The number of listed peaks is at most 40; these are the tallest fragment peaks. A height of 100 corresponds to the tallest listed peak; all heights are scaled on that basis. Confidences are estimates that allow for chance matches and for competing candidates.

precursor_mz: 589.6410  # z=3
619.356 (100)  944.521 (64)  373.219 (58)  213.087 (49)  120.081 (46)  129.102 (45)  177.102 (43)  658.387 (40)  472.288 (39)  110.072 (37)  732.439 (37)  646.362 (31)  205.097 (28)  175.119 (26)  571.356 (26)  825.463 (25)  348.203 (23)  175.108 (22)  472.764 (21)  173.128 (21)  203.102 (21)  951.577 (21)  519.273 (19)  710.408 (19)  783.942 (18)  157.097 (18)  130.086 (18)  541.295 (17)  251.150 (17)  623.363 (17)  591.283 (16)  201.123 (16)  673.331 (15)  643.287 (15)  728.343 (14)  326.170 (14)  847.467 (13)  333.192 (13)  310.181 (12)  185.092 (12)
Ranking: {"GFVDK(gg)YGDLSVVPTR": "probable"}
PTMs: a diglycine remnant of ubiquitin on K5
Chemical formula: C79H123N21O25
Theoretical neutral mass: 1765.8999 Da
Intensity explained: 28%
Cleavages seen: 6 of 14
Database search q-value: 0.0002
Species: Phaffia rhodozyma
Observed mass: 1765.901 Da
Order taken from the database: G1-F2, V3-L9, P13-T14
Annotation:
Imm-F: 120.081
y1: 175.119
a2: 177.102
b2: 205.097
y3: 373.219
y4: 472.288
y5: 571.356
y6: 658.387
Probably mixed in: TTFKPLHPDIPVTFR (3+), giving b2 203.102, y5 619.356, y6 732.439, b7 825.463, y7 847.467, y8 944.521

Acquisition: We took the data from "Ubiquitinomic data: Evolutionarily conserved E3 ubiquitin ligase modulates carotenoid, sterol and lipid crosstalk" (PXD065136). The sample was prepared from Phaffia rhodozyma. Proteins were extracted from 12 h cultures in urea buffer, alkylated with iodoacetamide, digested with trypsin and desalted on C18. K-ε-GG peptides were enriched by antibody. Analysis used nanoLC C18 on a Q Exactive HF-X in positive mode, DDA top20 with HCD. Proteolytic enzyme: trypsin. Note that the data were acquired on Q Exactive HF-X with HCD fragmentation.